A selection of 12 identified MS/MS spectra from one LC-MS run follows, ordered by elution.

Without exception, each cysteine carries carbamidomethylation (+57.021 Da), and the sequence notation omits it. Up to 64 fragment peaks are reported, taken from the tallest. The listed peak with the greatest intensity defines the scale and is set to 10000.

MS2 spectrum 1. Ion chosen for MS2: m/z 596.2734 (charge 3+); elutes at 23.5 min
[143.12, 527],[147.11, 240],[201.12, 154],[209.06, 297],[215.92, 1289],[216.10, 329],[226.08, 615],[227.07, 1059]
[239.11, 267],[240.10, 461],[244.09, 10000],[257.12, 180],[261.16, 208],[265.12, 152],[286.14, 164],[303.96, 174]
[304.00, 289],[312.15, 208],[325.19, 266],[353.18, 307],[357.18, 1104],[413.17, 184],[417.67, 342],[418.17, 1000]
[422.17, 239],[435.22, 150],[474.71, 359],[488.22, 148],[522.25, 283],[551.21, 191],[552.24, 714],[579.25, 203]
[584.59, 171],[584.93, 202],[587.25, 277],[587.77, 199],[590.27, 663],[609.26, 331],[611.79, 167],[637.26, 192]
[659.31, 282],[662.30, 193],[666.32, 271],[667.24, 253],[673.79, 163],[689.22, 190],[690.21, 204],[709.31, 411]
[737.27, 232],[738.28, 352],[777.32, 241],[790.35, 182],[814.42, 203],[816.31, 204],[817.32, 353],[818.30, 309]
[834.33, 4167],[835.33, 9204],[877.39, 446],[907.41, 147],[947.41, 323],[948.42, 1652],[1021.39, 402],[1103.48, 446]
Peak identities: y1 = 147.11; y2 = 261.16; y4 = 435.22; y5 = 522.25; y6 = 659.31; y7 = 790.35; y8 = 877.39; y10 = 1103.48; y10++ = 552.24; y11++ = 609.26; y12++ = 673.79; y13++ = 709.31; b2 = 257.12; b2-H2O = 239.11; b2-NH3 = 240.10; b3-NH3 = 353.18; b6-H2O = 666.32; parent-H2O+++ = 590.27
Peptide candidates:
#1 QQIAENPESMHSSSNK 0.90
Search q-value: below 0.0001 | Source protein: RAB23, member RAS onco family (RAB23, A0AAA9SLN0) | Order not fixed by the main ion series: P7-E8

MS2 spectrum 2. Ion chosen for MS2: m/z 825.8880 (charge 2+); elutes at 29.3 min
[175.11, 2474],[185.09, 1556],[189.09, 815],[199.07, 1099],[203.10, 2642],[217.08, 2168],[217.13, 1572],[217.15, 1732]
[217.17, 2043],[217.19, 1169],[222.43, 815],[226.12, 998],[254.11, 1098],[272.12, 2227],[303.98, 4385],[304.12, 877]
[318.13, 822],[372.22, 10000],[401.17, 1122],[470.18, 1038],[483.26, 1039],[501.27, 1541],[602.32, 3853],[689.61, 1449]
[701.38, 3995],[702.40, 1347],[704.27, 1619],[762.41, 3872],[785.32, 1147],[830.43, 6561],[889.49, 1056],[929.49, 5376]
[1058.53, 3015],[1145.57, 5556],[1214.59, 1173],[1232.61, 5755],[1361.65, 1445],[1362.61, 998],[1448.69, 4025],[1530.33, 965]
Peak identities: y3 = 372.22; y4 = 501.27; y5 = 602.32; y6 = 701.38; y7 = 830.43; y8 = 929.49; y9 = 1058.53; y10 = 1145.57; y11 = 1232.61; y12 = 1361.65; y13 = 1448.69; b2 = 203.10; y4-H2O = 483.26; y11-H2O = 1214.59; b2-H2O = 185.09; b3-H2O = 272.12; b4-H2O = 401.17; b7-H2O = 704.27; a2 = 175.11; internal TS = 189.09; internal SE-H2O = 199.07; internal SE = 217.08; internal PQ = 226.12; internal SES = 304.12
Peptide candidates:
#1 TTSESSEVEVTEPQK 0.99
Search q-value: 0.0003 | Source protein: La-related protein 7 (LARP7, A0A3Q1LP50) | Order not fixed by the main ion series: P13-K15

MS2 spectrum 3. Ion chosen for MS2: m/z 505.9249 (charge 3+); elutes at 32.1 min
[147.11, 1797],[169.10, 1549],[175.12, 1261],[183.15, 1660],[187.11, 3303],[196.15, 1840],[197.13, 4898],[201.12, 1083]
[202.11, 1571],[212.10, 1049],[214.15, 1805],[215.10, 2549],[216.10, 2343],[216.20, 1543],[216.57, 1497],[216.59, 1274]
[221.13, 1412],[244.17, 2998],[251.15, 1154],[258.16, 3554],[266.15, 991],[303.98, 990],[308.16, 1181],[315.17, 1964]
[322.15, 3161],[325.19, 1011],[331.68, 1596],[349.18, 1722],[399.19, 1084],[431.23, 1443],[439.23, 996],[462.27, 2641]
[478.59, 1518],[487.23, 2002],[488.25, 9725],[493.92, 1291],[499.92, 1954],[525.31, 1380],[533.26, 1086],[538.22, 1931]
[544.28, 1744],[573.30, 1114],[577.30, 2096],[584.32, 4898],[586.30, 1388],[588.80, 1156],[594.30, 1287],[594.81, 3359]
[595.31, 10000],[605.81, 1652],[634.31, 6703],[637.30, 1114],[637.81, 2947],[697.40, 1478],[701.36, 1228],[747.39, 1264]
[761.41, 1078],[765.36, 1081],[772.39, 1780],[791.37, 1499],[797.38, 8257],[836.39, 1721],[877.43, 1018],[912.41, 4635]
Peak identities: y1 = 175.12; y2 = 322.15; y4 = 538.22; y5 = 637.30; y6 = 765.36; y7 = 836.39; y8++ = 487.23; y10++ = 594.30; y11++ = 637.81; y2-CH4SO = 258.16; y5-CH4SO = 573.30; y6-CH4SO = 701.36; y11-CH4SO++ = 605.81; b5-H2O = 525.31; b6-H2O++ = 331.68; b8-H2O++ = 431.23; b11-H2O++ = 588.80; a2 = 214.15; parent-H2O+++ = 499.92
Peptide candidates:
#1 QISTLHAQVTDM[Oxidation]R 0.99
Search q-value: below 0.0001 | Order not fixed by the main ion series: Q1-I2, T4-L5, T10-D11
Apparently also in the isolation window: VDYGDISSR, 2+, precursor 506.24. Ions: b2 = 215.10; y3 = 349.18; y4 = 462.27; y5 = 577.30; y6 = 634.31; y7 = 797.38; y8 = 912.41

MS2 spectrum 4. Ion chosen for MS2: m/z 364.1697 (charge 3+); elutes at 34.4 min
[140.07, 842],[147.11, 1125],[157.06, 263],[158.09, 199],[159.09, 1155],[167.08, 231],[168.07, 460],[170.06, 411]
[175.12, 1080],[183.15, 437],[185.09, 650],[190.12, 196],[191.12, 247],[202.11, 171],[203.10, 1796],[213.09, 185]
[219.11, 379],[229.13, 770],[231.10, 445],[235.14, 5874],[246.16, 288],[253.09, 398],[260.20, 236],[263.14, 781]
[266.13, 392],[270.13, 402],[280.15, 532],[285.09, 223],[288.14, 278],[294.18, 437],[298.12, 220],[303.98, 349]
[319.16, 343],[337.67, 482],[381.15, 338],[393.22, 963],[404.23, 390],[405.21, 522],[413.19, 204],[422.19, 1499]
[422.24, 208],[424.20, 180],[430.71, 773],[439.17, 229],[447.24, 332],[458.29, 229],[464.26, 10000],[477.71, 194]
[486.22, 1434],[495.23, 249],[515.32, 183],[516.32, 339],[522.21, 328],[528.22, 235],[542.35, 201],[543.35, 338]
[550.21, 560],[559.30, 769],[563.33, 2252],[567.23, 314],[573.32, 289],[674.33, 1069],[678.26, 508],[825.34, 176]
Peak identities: y1 = 147.11; y2 = 294.18; y3 = 422.24; y4 = 559.30; y4++ = 280.15; y5 = 674.33; y5++ = 337.67; y6++ = 430.71; y7++ = 495.23; b2 = 231.10; y3-H2O = 404.23; y3-NH3 = 405.21; y6-NH3++ = 422.19; y7-H2O++ = 486.22; b2-H2O = 213.09; a2 = 203.10; internal DHQ = 381.15; internal HQF = 413.19; internal WDH = 439.17; internal DHQF = 528.22; internal WDHQ = 567.23; imm. W = 159.09
Peptide candidates:
#1 TEWDHQFK 0.99
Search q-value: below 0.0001 | Source protein: Alpha-mannosidase (MAN2A1, F1N7T2) | Order not fixed by the main ion series: none

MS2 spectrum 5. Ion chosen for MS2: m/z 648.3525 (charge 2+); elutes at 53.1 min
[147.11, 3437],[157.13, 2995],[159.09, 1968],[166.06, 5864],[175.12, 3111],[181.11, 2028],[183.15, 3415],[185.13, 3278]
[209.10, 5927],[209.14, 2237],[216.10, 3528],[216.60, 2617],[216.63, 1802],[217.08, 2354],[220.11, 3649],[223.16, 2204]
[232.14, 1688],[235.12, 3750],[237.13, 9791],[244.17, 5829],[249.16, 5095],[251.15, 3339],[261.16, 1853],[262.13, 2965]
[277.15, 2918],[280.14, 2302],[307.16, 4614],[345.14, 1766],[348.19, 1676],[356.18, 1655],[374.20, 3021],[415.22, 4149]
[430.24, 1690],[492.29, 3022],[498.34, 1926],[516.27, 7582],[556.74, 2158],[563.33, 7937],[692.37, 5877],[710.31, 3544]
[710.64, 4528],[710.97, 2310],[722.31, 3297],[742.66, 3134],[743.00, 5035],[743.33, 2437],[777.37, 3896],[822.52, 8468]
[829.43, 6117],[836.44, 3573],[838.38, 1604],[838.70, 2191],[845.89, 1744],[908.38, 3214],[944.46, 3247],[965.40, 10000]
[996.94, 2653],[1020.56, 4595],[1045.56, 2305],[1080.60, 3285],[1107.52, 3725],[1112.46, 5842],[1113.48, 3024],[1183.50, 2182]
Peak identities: y1 = 175.12; y4 = 498.34; y7 = 822.52; y9 = 1080.60; b2 = 216.10; b3 = 345.14
Peptide candidates:
#1 SQEEPVQPLLR 0.90
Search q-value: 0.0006 | Source protein: Probable RNA polymerase II nuclear localization protein SLC7A6OS (SLC7A6OS, Q1JQE2) | Order not fixed by the main ion series: S1-Q2, P5-Q7, P8-L10
Apparently also in the isolation window: VHHAAPLSEAPHDDAHGNFQYDHEAFLGR, 5+, precursor 648.50. Ions: y2 = 232.14; b2 = 237.13; y4 = 492.29; b5 = 516.27; y5 = 563.33; y6 = 692.37; y7 = 829.43; y8 = 944.46; y9 = 1107.52

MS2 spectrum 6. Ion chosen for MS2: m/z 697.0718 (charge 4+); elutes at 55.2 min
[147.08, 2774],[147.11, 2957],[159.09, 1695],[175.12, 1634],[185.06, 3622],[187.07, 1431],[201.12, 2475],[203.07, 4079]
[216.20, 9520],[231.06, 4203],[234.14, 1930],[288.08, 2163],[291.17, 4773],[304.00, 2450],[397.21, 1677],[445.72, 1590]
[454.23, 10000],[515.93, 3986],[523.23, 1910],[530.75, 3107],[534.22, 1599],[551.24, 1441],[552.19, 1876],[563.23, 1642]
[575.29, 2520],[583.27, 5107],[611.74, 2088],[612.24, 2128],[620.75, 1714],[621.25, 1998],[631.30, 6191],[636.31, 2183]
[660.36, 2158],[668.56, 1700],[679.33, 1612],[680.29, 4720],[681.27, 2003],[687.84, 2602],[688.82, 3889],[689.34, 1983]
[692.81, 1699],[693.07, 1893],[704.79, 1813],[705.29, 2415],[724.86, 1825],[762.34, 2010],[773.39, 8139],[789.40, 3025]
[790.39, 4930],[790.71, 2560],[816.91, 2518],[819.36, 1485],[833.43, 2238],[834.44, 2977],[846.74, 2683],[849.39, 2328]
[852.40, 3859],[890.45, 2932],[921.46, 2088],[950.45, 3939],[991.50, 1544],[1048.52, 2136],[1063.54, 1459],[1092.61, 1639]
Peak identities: y1 = 147.11; y5 = 660.36; y6 = 789.40; y7 = 890.45; y8 = 991.50; y9 = 1048.52; y10++ = 575.29; y12++ = 689.34; y13++ = 724.86; y14++ = 773.39; y14+++ = 515.93; y15++ = 816.91; y21+++ = 790.39; y23+++ = 852.40; b2 = 231.06; b3 = 288.08; b11++ = 620.75; b13++ = 704.79; b11-H2O++ = 611.74; a2 = 203.07; parent-NH3++++ = 692.81; internal PALD = 397.21; b11-H2O++ isotope = 612.24; b11++ isotope = 621.25; parent-NH3++++ isotope = 693.07; b13++ isotope = 705.29
Peptide candidates:
#1 DDGEFSHHDLSPALDTGTTEEDRLK 0.99
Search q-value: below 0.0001 | Source protein: Nuclear pore complex protein (NUP107, E1BDU0) | Order not fixed by the main ion series: F5-L10, L14-D15, E21-L24

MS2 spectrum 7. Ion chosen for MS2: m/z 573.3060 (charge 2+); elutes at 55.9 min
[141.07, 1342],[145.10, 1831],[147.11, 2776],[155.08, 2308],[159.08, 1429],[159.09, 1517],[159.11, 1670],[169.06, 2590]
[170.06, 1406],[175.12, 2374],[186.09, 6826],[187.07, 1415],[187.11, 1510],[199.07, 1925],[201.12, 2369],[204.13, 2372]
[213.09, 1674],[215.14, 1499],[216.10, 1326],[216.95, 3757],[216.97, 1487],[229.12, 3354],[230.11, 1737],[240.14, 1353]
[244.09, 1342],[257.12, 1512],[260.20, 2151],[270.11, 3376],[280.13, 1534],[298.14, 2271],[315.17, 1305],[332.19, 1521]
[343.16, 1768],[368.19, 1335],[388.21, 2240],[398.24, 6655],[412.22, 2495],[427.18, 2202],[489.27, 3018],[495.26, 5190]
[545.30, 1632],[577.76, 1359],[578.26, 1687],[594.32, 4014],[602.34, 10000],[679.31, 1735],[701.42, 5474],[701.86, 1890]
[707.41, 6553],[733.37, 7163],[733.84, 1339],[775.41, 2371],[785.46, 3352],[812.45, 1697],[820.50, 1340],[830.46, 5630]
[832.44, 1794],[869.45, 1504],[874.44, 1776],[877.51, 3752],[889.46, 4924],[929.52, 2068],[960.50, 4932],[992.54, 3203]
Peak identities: y1 = 147.11; y2 = 260.20; y4 = 489.27; y5 = 602.34; y6 = 701.42; y7 = 830.46; y8 = 929.52; y7-H2O = 812.45; b2-H2O = 199.07; b3-H2O = 298.14; b4-H2O = 427.18; internal IND = 343.16
Peptide candidates:
#1 ESVEVINDLK 0.99
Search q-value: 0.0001 | Source protein: AT-hook containing transcription factor 1 (AHCTF1, A0ABI0NZI5) | Order not fixed by the main ion series: E1-S2, N7-D8
Apparently also in the isolation window: GQAGVMGFPGPK, 2+, precursor 573.29. Ions: b2 = 186.09; b3 = 257.12; y4 = 398.24; y7 = 733.37; y8 = 832.44; y9 = 889.46; y10 = 960.50

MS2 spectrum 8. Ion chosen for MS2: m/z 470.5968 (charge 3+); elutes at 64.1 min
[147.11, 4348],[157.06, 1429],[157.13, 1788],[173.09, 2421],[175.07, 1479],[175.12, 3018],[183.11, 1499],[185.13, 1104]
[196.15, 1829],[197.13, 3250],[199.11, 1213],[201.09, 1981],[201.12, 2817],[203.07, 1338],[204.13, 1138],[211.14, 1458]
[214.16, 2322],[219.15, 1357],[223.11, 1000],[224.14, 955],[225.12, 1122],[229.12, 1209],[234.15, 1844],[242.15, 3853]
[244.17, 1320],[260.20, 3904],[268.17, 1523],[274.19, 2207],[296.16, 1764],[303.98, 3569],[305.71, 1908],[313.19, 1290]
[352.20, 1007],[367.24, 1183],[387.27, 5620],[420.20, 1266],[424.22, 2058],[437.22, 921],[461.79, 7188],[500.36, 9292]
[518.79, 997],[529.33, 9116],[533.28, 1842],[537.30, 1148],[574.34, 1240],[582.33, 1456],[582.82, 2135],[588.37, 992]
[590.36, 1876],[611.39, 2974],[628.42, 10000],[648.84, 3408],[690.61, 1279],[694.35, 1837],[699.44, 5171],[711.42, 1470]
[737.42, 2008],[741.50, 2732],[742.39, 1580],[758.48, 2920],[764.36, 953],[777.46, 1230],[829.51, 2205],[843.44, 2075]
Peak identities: y1 = 147.11; y2 = 234.15; y6 = 711.42; y11++ = 648.84; b2 = 229.12; y9-NH3++ = 518.79; y10-H2O++ = 582.33; y10-NH3++ = 582.82; a2 = 201.12
Peptide candidates:
#1 LDQQTLHNLLSK 0.90
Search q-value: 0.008 | Source protein: Origin recognition complex subunit 2 (ORC2, A6QNM3) | Order not fixed by the main ion series: Q3-L6, H7-L10
Apparently also in the isolation window: EAIQLIVR, 2+, precursor 471.29. Ions: y1 = 175.12; b2 = 201.09; y2 = 274.19; y3 = 387.27; y4 = 500.36; y5 = 628.42; y6 = 741.50

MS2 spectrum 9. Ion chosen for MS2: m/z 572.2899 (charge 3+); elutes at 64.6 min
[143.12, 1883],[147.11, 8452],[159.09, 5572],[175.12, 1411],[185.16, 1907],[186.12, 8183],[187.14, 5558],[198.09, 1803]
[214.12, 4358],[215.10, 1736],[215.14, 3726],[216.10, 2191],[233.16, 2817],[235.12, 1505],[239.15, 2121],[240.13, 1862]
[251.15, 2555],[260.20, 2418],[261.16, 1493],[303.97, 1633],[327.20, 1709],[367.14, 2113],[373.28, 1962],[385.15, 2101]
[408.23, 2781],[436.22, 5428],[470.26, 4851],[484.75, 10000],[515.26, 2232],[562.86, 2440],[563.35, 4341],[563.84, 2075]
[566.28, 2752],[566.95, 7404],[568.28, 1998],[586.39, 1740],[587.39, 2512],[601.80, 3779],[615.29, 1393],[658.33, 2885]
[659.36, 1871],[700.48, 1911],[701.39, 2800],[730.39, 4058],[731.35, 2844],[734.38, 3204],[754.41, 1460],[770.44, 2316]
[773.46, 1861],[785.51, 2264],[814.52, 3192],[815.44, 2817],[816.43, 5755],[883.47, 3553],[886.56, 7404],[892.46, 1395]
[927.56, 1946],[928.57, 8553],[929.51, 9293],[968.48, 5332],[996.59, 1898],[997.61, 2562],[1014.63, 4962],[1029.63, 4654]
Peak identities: y1 = 175.12; y5 = 659.36; y6 = 730.39; b4 = 515.26; parent-H2O+++ = 566.28; imm. W = 159.09
Peptide candidates:
#1 WTQVNQDIADQLQR 0.90
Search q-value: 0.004 | Order not fixed by the main ion series: W1-V4, N5-I8, D10-Q13

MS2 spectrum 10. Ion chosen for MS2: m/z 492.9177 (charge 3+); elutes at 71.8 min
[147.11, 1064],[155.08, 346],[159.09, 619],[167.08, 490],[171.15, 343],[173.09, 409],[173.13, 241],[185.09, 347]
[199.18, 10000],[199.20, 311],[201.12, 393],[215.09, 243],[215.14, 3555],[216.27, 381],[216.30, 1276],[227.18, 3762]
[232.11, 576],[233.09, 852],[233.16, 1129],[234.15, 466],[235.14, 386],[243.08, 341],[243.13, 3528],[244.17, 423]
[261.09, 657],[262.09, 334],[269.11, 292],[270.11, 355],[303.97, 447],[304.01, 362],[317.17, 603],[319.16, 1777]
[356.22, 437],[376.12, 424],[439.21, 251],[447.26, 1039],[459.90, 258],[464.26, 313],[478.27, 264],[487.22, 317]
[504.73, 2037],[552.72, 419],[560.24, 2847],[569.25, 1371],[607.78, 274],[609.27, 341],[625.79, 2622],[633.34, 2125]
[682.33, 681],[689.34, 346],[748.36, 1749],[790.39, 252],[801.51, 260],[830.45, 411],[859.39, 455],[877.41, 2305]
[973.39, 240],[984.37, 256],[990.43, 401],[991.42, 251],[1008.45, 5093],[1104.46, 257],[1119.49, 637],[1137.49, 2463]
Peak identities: y1 = 147.11; y3 = 319.16; y4 = 447.26; y5 = 633.34; y5++ = 317.17; y6 = 748.36; y7 = 877.41; y7++ = 439.21; y8 = 1008.45; y8++ = 504.73; y9 = 1137.49; y9++ = 569.25; y10++ = 625.79; y11++ = 682.33; b2 = 227.18; y7-H2O = 859.39; y8-H2O = 990.43; y8-NH3 = 991.42; y9-H2O = 1119.49; y9-H2O++ = 560.24; a2 = 199.18; internal IE-CO = 215.14; internal EM-CO = 233.09; internal EM-H2O = 243.08; internal IE = 243.13; internal EM = 261.09; internal LIE = 356.22; internal MED = 376.12; imm. W = 159.09
Peptide candidates:
#1 LLIEMEDWKGDK 0.99
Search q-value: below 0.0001 | Source protein: Fibrinogen beta chain (FGB, P02676) | Order not fixed by the main ion series: G10-D11

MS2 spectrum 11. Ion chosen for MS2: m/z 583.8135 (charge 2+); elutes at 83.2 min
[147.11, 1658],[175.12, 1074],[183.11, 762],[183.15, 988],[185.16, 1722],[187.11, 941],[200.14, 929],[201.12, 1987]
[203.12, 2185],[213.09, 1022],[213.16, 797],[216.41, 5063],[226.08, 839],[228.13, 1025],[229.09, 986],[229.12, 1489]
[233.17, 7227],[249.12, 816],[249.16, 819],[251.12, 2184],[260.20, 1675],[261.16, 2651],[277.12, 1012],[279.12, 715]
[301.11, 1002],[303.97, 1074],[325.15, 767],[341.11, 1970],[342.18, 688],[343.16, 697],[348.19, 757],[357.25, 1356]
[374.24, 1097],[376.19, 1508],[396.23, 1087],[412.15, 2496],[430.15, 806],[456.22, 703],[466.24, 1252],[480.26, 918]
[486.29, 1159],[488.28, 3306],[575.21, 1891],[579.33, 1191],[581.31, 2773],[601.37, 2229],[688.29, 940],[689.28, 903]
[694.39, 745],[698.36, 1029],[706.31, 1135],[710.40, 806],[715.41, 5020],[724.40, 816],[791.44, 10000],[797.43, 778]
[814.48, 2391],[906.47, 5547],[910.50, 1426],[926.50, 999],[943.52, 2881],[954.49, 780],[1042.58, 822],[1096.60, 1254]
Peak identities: y1 = 175.12; y4 = 480.26; y5 = 581.31; y6 = 694.39; y7 = 791.44; y7++ = 396.23; y8 = 906.47; b2 = 261.16; b3 = 376.19; a2 = 233.17; a3 = 348.19
Peptide candidates:
#1 FLDPITGTFR 0.99
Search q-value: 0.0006 | Source protein: Ubiquitin carboxyl-terminal hydrolase 8 (USP8, Q0IIM6) | Order not fixed by the main ion series: F1-L2, G7-F9
Apparently also in the isolation window: ENDAYLVEVNLNNIK, 3+, precursor 583.30. Ions: y1 = 147.11; y2 = 260.20; y3 = 374.24; b4 = 430.15; y4 = 488.28; y5 = 601.37; b6 = 706.31; y6 = 715.41; y7 = 814.48; y8 = 943.52

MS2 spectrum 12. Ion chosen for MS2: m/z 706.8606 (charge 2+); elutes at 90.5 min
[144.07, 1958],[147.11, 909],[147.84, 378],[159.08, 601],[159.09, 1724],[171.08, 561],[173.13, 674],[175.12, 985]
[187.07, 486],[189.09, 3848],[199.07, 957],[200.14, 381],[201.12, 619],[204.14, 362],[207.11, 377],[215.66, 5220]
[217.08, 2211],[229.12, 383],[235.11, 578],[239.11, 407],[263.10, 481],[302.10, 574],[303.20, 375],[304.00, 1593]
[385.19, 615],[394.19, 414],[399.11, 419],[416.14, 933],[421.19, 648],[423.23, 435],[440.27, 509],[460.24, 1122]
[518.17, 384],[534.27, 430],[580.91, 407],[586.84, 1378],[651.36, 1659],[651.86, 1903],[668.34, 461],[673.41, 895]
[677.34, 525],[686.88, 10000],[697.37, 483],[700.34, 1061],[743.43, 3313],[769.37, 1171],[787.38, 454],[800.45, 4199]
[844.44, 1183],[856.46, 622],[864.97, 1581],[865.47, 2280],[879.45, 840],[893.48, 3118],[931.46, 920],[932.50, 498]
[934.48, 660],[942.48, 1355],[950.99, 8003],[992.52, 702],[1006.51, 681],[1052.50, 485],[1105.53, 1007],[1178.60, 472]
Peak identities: y1 = 147.11; y7 = 879.45; y8 = 992.52; y9 = 1178.60; b2 = 235.11; b3 = 421.19; b4 = 534.27; b8 = 1052.50; a2 = 207.11; imm. W = 159.09
Peptide candidates:
#1 AYWLLEEM[Oxidation]LTK 0.90
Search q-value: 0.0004 | Source protein: BAG cochaperone 4 (BAG4, A0ABI0NTP3) | Order not fixed by the main ion series: A1-Y2, L5-M8, L9-T10

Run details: Organism(s): Bos taurus. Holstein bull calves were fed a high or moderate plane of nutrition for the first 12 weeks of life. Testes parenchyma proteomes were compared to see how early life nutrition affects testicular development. The sample: material: testes parenchyma. Protease used: trypsin. Mass spectrometer: Q Exactive. Fragmentation method: HCD.